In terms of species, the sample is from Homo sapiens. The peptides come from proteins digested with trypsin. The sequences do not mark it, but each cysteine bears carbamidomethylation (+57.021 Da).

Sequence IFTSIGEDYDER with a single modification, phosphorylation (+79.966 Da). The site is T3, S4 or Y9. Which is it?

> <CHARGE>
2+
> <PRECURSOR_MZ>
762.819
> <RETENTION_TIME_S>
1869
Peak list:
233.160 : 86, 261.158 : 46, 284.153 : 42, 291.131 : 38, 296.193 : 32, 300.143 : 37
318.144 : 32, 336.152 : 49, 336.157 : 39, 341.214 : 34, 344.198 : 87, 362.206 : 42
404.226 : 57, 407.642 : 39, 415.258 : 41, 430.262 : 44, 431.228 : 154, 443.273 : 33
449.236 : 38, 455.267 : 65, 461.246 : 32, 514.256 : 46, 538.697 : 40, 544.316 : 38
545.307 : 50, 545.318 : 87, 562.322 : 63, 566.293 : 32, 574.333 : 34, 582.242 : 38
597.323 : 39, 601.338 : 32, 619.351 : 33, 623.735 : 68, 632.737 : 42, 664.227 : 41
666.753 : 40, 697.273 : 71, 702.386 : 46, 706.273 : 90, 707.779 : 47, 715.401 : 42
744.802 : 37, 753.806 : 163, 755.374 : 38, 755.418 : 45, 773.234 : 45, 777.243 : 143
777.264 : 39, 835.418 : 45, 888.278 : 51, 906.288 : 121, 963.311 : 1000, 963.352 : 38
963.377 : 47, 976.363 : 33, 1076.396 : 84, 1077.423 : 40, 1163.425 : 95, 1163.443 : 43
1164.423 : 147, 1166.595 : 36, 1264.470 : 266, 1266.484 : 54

Assigned site Y9: IFTSIGEDY[+79.9663]DER. Compatible with y5 at 777.243, y6 at 906.288 and y7 at 963.311: Y9. Not compatible: S4. Evidence: y5 at 777.243, y6 at 906.288 and y7 at 963.311. Fits Y9. Does not fit T3.

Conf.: almost certain
What each peak is: y7 = 963.311, y10 = 1264.470, parent-18^2 = 753.806, b4-18 = 431.228, y5 = 777.243, y6 = 906.288, y9 = 1163.425, y11^2 = 706.273, b3-18 = 344.198, a2 = 233.160, y8 = 1076.396, y11-18^2 = 697.273, y10-18^2 = 623.735, b5 = 562.322, y6-18 = 888.278, b2 = 261.158, b3 = 362.206, y10^2 = 632.737, y8^2 = 538.697, internal FTS = 336.157, b4 = 449.236, b5-18 = 544.316, b6 = 619.351, b6-18 = 601.338, internal FTS-18 = 318.144